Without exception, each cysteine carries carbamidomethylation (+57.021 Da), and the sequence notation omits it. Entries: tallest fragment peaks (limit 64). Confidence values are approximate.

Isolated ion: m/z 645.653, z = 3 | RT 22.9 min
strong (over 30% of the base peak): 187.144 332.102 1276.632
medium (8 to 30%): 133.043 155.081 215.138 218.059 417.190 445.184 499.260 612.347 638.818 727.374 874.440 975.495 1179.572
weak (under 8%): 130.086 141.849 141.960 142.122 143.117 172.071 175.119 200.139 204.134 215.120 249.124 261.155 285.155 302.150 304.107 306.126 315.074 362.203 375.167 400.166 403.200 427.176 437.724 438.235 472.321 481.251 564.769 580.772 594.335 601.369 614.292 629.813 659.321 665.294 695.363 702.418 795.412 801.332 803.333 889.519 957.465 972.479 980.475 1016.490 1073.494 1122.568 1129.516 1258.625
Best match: unknown
Measured neutral mass: 1933.937 Da

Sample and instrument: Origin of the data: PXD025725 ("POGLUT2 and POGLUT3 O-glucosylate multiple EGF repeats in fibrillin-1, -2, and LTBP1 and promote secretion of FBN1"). The material is from Homo sapiens. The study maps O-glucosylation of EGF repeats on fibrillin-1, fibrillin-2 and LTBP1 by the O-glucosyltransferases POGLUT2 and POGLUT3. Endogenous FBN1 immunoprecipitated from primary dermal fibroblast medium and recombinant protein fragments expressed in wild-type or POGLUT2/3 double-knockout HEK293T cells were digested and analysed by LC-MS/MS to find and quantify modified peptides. Sample conditions: strain: HEK293T; material: recombinant protein purified from conditioned medium; genotype: wild type; protein: FBN2 C-terminal fragment. Protease used: trypsin. These are HCD spectra acquired on Q Exactive.